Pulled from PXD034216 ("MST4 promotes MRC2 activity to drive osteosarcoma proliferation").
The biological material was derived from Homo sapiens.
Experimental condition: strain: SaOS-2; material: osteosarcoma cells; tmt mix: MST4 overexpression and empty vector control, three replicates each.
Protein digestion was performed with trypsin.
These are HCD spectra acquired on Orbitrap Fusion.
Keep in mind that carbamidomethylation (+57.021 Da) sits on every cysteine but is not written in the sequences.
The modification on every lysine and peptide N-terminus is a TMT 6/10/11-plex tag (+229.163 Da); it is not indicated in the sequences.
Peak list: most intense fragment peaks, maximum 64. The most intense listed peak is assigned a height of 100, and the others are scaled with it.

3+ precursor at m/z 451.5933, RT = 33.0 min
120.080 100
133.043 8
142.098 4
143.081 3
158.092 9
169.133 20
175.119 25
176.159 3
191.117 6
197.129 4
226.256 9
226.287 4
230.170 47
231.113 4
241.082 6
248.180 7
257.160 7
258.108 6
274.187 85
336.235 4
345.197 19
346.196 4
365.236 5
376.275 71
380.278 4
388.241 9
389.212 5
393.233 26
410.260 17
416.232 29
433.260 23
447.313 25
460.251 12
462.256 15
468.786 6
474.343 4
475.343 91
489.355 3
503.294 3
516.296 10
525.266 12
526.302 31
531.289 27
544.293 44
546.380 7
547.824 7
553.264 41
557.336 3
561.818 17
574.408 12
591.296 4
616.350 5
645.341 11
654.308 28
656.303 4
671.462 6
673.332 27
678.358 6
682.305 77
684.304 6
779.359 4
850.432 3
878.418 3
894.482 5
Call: YCEPVVK (0.99)
Molecular formula: C56[13C]8H103N11[15N]2O16S | Theoretical neutral mass: 1351.7576 Da | Intensity explained: 39% | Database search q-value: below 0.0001 | Species: Homo sapiens | Precursor neutral mass: 1351.758 Da | Order not shown by the fragments: none
Marked peaks: 133.043 (C(cam) immonium), 230.170 (intact tag), 336.235 (y(4) 2+), 365.236 (a(1)), 376.275 (y(1)), 393.233 (b(1)), 475.343 (y(2)), 525.266 (a(2)), 553.264 (b(2)), 574.408 (y(3)), 654.308 (a(3)), 671.462 (y(4)), 682.305 (b(3)), 779.359 (b(4)), 850.432 (a(5)), 878.418 (b(5))